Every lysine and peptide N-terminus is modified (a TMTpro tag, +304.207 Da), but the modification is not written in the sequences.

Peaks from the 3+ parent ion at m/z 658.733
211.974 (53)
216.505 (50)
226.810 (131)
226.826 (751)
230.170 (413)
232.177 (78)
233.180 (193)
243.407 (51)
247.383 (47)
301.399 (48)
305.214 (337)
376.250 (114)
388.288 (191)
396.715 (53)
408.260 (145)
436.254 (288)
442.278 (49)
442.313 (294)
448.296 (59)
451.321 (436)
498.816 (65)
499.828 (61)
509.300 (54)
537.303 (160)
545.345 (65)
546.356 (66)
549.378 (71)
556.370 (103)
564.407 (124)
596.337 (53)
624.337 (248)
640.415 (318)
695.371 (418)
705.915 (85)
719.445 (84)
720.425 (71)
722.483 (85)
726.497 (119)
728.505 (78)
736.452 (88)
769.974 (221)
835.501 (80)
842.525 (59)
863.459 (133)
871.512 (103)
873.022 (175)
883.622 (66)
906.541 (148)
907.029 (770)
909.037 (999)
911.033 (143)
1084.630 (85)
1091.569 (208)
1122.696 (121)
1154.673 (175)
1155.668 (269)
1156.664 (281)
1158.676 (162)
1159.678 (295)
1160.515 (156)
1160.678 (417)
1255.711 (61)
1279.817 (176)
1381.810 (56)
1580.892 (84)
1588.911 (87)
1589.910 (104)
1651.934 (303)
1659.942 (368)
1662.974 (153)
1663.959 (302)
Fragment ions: y1 451.32; y2 883.62; y2²⁺ 442.31; y3²⁺ 499.83; y4²⁺ 556.37; y6 1279.82; y6²⁺ 640.42; y8²⁺ 719.45; y9²⁺ 769.97; b1 436.25; b2 537.30; b3 624.34; b4 695.37; b6 863.46; b8 1091.57; a1 408.26; a3 596.34; intact tag 305.21
Leading candidate: MTSAPAIDKK - 99%
Share of listed intensity explained: 29%; Backbone bonds with an ion: 8 of 9; Organism: Bdellovibrio bacteriovorus; Measured neutral mass: 1973.177 Da; Order not shown by the fragments: P5-A6

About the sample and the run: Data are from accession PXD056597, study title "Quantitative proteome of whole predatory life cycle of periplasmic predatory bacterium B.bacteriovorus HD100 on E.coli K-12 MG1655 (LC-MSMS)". Biological source: Bdellovibrio bacteriovorus HD100. Recorded for this sample: strain: HD100 and K-12 MG1655; material: cell pellet; genotype: wild type; medium: Ca/HEPES buffer. Enzyme: trypsin. The spectra were recorded on Orbitrap Fusion Lumos.